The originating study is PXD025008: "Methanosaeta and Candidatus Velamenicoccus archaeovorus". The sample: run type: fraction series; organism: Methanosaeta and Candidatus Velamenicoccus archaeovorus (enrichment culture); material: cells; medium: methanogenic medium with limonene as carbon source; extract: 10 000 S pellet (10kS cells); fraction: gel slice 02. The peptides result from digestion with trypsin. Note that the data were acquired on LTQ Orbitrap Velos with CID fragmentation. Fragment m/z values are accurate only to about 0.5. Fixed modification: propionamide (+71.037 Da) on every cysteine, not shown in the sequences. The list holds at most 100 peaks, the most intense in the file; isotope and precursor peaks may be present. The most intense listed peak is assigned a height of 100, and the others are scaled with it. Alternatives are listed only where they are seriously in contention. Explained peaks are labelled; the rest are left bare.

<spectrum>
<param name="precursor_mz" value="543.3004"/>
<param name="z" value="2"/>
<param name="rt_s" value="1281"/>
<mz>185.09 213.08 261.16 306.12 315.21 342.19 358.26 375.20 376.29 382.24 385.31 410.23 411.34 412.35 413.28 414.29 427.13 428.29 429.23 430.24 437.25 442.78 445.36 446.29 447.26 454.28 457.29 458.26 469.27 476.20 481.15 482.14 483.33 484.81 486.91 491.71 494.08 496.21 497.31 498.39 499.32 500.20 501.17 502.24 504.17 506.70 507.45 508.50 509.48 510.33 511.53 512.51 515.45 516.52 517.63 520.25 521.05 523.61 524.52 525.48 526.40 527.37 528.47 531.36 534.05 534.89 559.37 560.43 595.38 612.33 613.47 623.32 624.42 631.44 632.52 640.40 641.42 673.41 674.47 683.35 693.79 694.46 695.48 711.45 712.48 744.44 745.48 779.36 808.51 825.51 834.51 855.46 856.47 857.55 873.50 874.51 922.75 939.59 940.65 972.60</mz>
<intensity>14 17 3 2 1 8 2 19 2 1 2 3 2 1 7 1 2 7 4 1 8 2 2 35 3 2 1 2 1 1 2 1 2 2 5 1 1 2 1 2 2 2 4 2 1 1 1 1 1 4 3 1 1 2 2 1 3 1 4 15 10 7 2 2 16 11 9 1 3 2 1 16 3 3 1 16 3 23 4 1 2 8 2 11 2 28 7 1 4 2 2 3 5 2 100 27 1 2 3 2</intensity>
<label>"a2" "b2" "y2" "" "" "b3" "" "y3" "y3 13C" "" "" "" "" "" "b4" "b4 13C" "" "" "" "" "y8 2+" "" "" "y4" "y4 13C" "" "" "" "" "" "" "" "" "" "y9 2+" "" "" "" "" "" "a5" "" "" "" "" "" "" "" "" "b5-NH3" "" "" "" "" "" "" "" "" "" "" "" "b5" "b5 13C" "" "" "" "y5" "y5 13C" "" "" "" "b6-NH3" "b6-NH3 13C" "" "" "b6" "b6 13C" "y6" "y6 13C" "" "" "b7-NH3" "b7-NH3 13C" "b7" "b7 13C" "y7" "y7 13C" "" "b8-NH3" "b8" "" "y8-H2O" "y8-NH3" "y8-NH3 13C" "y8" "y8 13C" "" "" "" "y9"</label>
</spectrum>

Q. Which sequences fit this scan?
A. LVEANIANNK - very strong

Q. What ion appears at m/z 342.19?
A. At m/z 342.19 the ion is b3, which denotes the first 3 residues (LVE), charge 1+.